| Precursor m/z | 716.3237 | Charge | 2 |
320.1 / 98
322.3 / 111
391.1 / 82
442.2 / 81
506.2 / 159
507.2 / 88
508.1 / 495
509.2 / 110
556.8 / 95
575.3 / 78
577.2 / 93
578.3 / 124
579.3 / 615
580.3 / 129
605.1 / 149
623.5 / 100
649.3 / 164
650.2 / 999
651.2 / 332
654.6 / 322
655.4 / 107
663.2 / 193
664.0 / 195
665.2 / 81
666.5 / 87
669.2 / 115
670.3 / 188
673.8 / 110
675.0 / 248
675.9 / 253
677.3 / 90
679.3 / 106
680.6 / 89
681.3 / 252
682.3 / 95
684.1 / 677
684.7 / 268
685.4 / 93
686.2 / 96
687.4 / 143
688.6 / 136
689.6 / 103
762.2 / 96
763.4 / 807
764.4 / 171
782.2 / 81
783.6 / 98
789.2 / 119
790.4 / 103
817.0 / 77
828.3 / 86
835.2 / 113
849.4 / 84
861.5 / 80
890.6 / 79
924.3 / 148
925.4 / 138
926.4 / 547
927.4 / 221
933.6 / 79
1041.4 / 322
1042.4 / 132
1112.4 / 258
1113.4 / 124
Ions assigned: y3 508.1, y4 579.3, y5 650.2, y6 763.4, y7 926.4, y8 1041.4, y9 1112.4, y9^2+ 556.8, b3 320.1, b4 391.1, b5 506.2, b6 669.2, b7 782.2, b9 924.3, b8-H2O 835.2, y3 isotope 509.2, y4 isotope 580.3, y5 isotope 651.2, y6 isotope 764.4, y7 isotope 927.4, y8 isotope 1042.4, y9 isotope 1113.4
Match: M(+15.99)GDADYLAAWHR(+10.01)
Chance of being right: 99%
Calculated monoisotopic mass: 1430.6277 Da
Mass error: +3.6 ppm
Share of listed intensity explained: 51%
Protein match: Protein deacetylase HDAC6 (HDAC6, Q9UBN7)
Protein's organism: Homo sapiens
Neutral mass: 1430.633 Da
Order not shown by the fragments: M1-D3, W10-R12

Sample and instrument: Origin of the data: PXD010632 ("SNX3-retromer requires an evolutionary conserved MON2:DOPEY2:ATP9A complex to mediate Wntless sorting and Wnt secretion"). The sample was taken from Homo sapiens. SILAC-labelled (light/medium/heavy) RPE-1 cells lysed in NP40 buffer; GFP nanotrap immunoisolation; pooled beads eluted in LDS buffer; SDS-PAGE separation; LC-MS/MS on LTQ Orbitrap Velos. The sample: strain: RPE-1; material: cell lysate; extract: GFP nanotrap immunoprecipitation; silac channels: GFP (light), GFP-SNX3 (medium), GFP-SNX12 (heavy). Digest: trypsin. Data were collected with CID fragmentation on LTQ Orbitrap Velos. Low-resolution MS/MS; allow 0.5 m/z on fragment masses.